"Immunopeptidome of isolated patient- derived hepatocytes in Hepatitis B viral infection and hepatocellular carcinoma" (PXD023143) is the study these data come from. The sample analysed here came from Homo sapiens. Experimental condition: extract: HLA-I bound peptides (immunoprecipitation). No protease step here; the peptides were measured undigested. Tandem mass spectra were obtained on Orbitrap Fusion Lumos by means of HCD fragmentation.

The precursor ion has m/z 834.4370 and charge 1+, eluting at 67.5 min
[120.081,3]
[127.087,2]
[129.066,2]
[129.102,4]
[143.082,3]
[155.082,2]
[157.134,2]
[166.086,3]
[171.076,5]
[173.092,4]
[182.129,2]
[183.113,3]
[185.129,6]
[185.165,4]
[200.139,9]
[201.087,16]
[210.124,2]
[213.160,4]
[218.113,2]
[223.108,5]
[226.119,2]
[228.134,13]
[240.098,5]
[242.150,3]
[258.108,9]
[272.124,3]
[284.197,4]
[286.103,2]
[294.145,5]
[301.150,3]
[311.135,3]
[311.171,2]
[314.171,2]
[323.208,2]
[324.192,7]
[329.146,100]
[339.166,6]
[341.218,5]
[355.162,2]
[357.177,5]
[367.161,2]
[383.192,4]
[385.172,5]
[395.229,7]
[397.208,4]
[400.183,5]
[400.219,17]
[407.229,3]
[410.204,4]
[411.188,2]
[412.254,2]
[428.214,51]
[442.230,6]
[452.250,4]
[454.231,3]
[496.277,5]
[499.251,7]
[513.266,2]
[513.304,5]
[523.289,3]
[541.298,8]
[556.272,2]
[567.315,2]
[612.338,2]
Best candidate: AEQVIAGF
Assignment confidence: 0.99
Monoisotopic mass: 833.4283 Da
Error: +1.7 ppm
Share of listed intensity explained: 74%
Bond coverage: 6 of 7
Protein match: Prefoldin subunit 2 (PFDN2, Q9UHV9)
Location: 23-30
Peak identities: imm. F at 120.081 | AG internal at 129.066 | IA-CO internal at 157.134 | y1 at 166.086 | a2 at 173.092 | IA internal at 185.129 | VI-CO internal at 185.165 | QV-CO internal at 200.139 | b2 at 201.087 | VI internal at 213.160 | y2 at 223.108 | QV internal at 228.134 | EQ-H2O internal at 240.098 | IAG internal at 242.150 | EQ internal at 258.108 | VIA internal at 284.197 | y3 at 294.145 | a3 at 301.150 | b3 at 329.146 | EQV-H2O internal at 339.166 | QVI internal at 341.218 | EQV internal at 357.177 | a4 at 400.219 | y4 at 407.229 | b4-H2O at 410.204 | b4-NH3 at 411.188 | QVIA internal at 412.254 | b4 at 428.214 | a5 at 513.304 | b5-H2O at 523.289 | b5 at 541.298 | b6 at 612.338